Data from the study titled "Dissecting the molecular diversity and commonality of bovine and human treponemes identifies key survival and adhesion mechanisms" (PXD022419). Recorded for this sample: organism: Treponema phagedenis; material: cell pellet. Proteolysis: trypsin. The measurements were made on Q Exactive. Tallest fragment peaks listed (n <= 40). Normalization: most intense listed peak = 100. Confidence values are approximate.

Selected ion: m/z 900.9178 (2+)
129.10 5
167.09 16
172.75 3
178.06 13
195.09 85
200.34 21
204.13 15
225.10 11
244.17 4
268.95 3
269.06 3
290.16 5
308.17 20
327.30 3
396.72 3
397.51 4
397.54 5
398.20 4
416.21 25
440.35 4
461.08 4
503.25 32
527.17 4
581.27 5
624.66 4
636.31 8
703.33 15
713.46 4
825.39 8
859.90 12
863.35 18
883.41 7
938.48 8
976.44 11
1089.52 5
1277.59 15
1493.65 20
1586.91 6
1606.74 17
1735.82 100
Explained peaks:
- y2+, 204.13
- y4+, 416.21
- y5+, 503.25
- y7+, 703.33
- y8+, 863.35
- y9+, 976.44
- y10+, 1089.52
- y12+, 1277.59
- y14+, 1493.65
- y15+, 1606.74
- b2+, 195.09
- b3+, 308.17
- b6+, 581.27
- b8+, 825.39
- b9+, 938.48
- y1-H2O+, 129.10
- y4-H2O+, 398.20
- b3-H2O+, 290.16
- a2+, 167.09
Putative peptide: GHISEGMLLC[Carbamidomethyl]AESPDGK [high]
PTMs: carbamidomethylation on C10; Formula: C74H121N21O27S2; Precursor error: +1.6 ppm; Backbone bonds with an ion: 11 of 16; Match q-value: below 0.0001; From protein: Methionine--tRNA ligase (ygjH, A0A0B7GW21); Location: 81-97; Neutral mass: 1799.821 Da